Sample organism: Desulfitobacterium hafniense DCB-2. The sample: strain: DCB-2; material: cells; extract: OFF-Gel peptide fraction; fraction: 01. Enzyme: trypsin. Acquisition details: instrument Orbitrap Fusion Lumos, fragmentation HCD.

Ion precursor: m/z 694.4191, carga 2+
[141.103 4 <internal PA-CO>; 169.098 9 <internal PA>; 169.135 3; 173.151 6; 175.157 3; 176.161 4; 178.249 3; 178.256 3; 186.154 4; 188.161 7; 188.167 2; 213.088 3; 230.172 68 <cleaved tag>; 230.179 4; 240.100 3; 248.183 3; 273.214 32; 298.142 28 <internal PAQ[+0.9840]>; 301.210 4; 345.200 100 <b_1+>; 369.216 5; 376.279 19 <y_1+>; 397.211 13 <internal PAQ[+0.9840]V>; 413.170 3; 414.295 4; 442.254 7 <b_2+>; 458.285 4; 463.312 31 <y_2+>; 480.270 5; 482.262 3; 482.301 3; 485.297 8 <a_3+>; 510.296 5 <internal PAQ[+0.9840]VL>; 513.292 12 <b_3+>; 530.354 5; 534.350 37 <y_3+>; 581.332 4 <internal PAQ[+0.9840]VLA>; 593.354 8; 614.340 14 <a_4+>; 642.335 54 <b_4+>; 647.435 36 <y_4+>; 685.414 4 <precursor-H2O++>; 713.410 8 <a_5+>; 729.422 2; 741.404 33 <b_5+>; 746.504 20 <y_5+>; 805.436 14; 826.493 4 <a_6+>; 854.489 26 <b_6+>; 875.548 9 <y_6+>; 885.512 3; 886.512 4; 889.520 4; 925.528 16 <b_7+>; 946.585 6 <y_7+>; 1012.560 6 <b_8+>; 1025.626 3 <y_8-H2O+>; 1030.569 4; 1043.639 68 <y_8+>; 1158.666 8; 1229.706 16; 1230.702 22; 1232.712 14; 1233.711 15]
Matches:
1. [+229.1629]-DPAQ[+0.9840]VLASK[+229.1629]	almost certain, 99%
Formula: C56[13C]8H108N12[15N]2O19
Monoisotopic mass: 1386.8124 Da
Mass error: +8.1 ppm
Bonds covered: 8 of 8
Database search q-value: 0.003
Taxon: Desulfitobacterium hafniense
Measured neutral mass: 1386.824 Da